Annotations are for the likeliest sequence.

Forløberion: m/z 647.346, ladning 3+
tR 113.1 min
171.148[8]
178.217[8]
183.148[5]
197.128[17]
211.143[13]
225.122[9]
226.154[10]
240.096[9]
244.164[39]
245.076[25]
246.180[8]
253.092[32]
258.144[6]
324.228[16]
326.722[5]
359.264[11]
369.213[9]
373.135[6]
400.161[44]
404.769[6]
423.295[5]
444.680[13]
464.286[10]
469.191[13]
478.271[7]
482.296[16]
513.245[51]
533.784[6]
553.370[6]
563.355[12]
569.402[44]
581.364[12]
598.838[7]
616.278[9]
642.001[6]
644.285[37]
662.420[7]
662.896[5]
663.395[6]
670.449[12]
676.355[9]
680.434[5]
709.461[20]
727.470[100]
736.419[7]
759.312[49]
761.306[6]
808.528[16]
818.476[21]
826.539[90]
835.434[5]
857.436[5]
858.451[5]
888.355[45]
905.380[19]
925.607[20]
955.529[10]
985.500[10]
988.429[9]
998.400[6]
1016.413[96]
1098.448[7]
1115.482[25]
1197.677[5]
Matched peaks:
- y2, 244.164
- y8, 818.476
- y9, 955.529
- y9^2+, 478.271
- y11^2+, 598.838
- y12^2+, 662.896
- y13^2+, 736.419
- y15^2+, 858.451
- b2, 225.122
- b4, 469.191
- b7, 857.436
- b8, 985.500
- y2-H2O, 226.154
- y10-NH3^2+, 533.784
- a2, 197.128
- y12^2+ iso1, 663.395
Candidate: (pyro)-ELEDFKLQHGSILGFPK
Estimated confidence: 40%
Also possible: none of these 60%

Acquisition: The biological source of the sample is Homo sapiens. Protease for the digest: trypsin. Which instrument? Orbitrap Fusion Lumos.